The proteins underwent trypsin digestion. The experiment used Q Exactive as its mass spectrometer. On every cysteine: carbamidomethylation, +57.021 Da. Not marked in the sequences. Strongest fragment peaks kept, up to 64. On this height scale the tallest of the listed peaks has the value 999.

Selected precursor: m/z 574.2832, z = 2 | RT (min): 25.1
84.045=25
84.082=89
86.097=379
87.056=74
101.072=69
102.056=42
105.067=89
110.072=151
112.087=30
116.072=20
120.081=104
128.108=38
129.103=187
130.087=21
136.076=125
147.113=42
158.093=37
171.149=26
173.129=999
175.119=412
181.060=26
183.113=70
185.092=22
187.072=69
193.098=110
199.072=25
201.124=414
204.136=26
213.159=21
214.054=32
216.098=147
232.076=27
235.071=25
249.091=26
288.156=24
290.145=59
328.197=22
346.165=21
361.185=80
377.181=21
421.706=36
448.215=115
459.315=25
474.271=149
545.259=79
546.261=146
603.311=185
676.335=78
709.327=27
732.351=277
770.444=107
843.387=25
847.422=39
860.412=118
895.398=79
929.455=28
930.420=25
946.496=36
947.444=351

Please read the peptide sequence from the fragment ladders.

A precursor at m/z 574.2832 with charge 2+ means a neutral mass of 1146.552 Da.

y series, C-terminal end first, starting from the mass of water plus a proton (19.018):
y1 175.119: +156.101 = R
y2 290.145: +115.026 = D
y3 361.185: +71.040 = A
y4 474.271: +113.086 = L/I
y5 603.311: +129.040 = E
y6 732.351: +129.040 = E
y7 860.412: +128.061 = Q
y8 947.444: +87.032 = S
End of the y ladder to MH+: 200.12 = possibly L/I + S, or T + V

Start at 1.007 (a proton) and follow the b series from the N-terminus:
b2 201.124: +200.117 = possibly L/I + S, or T + V
b3 288.156: +87.032 = S
b5 545.259: +257.103 = possibly A + W, or C(+57.02) + P, or E + Q

That gives [200.117 Da]SQEELADR; these steps do not settle the rest. L is written for L/I.

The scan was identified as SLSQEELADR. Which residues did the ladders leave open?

SL weighs 200.116, for the gap of 200.117.
The whole peptide comes to 1146.552 Da, against 1146.552 measured.

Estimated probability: 99%
Peak assignments:
84.045: imm E-H2O
86.097: imm L/I
101.072: imm Q
102.056: imm E
112.087: imm R-NH3
158.093: y1-NH3
173.129: a2
175.119: y1
183.113: b2-H2O
187.072: internal AD
201.124: b2
216.098: internal SQ
288.156: b3
290.145: y2
361.185: y3
421.706: y7-H2O^2+
474.271: y4
545.259: b5
603.311: y5
732.351: y6
843.387: y7-NH3
860.412: y7
930.420: y8-NH3
947.444: y8